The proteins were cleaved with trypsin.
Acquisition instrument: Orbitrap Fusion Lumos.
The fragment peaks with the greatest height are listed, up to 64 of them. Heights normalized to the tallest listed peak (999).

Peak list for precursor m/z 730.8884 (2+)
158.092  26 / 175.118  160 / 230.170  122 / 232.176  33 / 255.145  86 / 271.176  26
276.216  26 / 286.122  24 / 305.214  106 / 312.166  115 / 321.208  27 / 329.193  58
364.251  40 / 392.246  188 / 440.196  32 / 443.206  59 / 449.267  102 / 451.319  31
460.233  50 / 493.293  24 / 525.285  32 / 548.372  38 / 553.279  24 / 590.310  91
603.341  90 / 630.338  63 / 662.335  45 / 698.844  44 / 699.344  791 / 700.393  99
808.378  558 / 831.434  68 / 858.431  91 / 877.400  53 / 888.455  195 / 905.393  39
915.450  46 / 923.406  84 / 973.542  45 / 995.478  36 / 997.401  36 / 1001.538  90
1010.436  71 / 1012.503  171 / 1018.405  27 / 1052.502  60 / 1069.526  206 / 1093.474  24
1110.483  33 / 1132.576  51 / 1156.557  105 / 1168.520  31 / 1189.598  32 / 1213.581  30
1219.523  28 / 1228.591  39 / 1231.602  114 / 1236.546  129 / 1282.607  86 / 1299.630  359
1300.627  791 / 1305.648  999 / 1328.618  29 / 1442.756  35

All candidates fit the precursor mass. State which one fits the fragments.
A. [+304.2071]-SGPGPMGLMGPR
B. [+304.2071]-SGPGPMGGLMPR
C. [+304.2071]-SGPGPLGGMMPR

A
In terms of matched b and y ions, the counts are 17 for A, 13 for B and 10 for C.

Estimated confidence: 0.99
Peak assignments:
m/z 158.092: y(1)-NH3
m/z 175.118: y(1)
m/z 255.145: y(2)-NH3
m/z 286.122: GPM internal
m/z 305.214: intact tag
m/z 312.166: y(3)-NH3
m/z 329.193: y(3)
m/z 364.251: a(1)
m/z 392.246: b(1)
m/z 440.196: PGPMG internal
m/z 443.206: y(4)-NH3
m/z 449.267: b(2)
m/z 460.233: y(4)
m/z 553.279: PGPMGL internal
m/z 603.341: b(4)
m/z 630.338: y(6)
m/z 700.393: b(5)
m/z 831.434: b(6)
m/z 858.431: y(8)
m/z 888.455: b(7)
m/z 915.450: y(9)
m/z 973.542: a(8)
m/z 995.478: y(10)-NH3
m/z 1001.538: b(8)
m/z 1012.503: y(10)
m/z 1052.502: y(11)-NH3
m/z 1069.526: y(11)
m/z 1132.576: b(9)
m/z 1189.598: b(10)